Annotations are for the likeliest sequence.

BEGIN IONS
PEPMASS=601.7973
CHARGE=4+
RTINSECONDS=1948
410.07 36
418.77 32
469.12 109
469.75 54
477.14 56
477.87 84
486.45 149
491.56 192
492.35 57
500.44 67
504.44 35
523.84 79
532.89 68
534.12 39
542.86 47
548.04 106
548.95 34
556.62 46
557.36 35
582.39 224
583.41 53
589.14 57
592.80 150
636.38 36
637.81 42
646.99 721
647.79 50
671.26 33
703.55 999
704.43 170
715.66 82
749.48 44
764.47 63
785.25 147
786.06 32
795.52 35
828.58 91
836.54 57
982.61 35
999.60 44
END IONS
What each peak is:
582.39	y9++
646.99	y10++ +E
703.55	y11++ +L
828.58	y13++ +SY
715.66	y17+++
749.48	b6
836.54	b7 +S
548.04	b9-H2O++
785.25	y12++ or y6-H2O
Proposed peptide: LFRFANSYLEVM[Oxidation]NERENQK, 90%
Modifications: oxidation on M12
Formula: C105H162N30O33S
Backbone bonds with an ion: 6 of 18
Protein match: Uncharacterized protein YjlC (yjlC, O34633)
Location: 122-140
Organism: Bacillus subtilis

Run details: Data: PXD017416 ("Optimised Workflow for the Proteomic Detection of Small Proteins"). The biological material was derived from Bacillus subtilis subsp. subtilis str. 168. Recorded for this sample: strain: 168 trp+; material: cells (intracellular proteins); extract: Lys-C digest; method: LTQ Orbitrap Elite, CID. Spectra were acquired by CID fragmentation. Low-resolution MS/MS; allow 0.5 m/z on fragment masses.